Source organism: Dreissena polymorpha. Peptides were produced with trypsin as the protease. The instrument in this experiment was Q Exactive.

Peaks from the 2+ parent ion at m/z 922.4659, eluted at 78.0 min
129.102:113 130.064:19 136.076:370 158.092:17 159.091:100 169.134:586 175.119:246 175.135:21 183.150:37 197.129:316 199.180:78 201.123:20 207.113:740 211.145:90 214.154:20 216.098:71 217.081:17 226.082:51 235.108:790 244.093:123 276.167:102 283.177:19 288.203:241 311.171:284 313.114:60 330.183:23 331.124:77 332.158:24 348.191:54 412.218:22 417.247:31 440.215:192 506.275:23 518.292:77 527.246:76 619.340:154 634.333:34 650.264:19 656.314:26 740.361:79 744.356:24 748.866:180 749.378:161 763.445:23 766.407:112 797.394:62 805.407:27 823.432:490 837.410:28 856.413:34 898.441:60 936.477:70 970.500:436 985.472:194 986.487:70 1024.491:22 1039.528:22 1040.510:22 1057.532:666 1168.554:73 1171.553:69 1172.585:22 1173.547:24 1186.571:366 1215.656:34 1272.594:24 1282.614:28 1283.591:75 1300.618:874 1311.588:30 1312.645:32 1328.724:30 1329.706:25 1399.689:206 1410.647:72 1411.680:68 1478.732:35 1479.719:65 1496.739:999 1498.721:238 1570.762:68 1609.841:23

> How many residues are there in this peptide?
16 amino acid residues.

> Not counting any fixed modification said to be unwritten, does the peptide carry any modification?
The answer is no.

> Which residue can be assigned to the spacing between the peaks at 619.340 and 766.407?
The step is 147.067; phenylalanine (F) has residue mass 147.068 and matches it.

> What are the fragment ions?
175.119: y1; 288.203: y2; 417.247: y3; 518.292: y4; 619.340: y5; 766.407: y6; 823.432: y7; 970.500: y8; 1057.532: y9; 1186.571: y10; 1300.618: y11; 1399.689: y12; 1496.739: y13; 748.866: y13(2+); 805.407: y14(2+); 235.108: b2; 348.191: b3; 158.092: y1-NH3; 749.378: y6-NH3; 1039.528: y9-H2O; 1040.510: y9-NH3; 1168.554: y10-H2O; 1282.614: y11-H2O; 1283.591: y11-NH3; 1478.732: y13-H2O; 1479.719: y13-NH3; 740.361: y13-NH3(2+); 330.183: b3-H2O; 856.413: b8-H2O; 1410.647: b13-NH3; 207.113: a2; 169.134: int(PV-CO); 183.150: int(LP-CO); 197.129: int(PV); 211.145: int(LP); 216.098: int(NE-CO); 217.081: int(ES); 226.082: int(NE-H2O); 244.093: int(NE); 311.171: int(PVN); 313.114: int(NES-H2O); 331.124: int(NES); 440.215: int(PVNE); 527.246: int(PVNES); 136.076: imm. Y

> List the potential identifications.
AYLPVNESFGFTTELR
Probability correct: 0.99

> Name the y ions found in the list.
y1, y2, y3, y4, y5, y6, y7, y8, y9, y10, y11, y12, y13 and y14.